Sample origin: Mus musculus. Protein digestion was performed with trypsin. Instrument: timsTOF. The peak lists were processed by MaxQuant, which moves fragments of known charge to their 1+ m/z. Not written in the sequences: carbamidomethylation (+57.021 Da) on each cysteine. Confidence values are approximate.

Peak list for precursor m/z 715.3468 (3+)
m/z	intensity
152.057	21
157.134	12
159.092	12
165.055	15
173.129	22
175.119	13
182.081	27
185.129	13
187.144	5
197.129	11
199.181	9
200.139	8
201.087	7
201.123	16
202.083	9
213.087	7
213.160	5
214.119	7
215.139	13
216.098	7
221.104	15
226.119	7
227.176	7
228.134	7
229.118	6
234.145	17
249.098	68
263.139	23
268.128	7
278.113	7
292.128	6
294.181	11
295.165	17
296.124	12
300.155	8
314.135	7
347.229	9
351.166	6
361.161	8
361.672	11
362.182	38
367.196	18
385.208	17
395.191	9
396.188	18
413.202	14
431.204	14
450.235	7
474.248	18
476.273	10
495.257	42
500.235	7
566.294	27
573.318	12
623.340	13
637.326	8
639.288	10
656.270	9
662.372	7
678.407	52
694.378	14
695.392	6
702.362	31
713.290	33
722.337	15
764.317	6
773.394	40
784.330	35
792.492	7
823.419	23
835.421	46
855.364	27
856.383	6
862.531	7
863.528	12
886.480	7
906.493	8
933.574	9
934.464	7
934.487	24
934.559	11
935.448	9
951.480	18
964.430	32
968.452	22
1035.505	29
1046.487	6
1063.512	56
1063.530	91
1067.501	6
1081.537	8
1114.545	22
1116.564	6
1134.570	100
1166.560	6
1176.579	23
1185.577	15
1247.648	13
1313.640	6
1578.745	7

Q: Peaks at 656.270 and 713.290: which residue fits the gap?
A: The distance between the peaks is 57.020, which fits the residue mass of glycine (G), 57.021.

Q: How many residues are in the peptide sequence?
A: 19 residues in total.

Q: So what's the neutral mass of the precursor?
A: Evaluating 3 × (m/z − 1.00728) gives 2143.019 Da.

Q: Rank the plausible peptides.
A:
* SLDWHPNNVLLAAGSCDFK 0.99

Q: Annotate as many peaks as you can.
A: {"159.092": "imm(W)", "173.129": "a2", "201.123": "b2", "216.098": "internal-AGS", "294.181": "y2", "639.288": "b5", "656.270": "y5", "713.290": "y6", "784.330": "y7", "855.364": "y8", "964.430": "b8", "968.452": "y9", "1063.530": "y10-H2O", "1081.537": "y10", "1176.579": "b10"}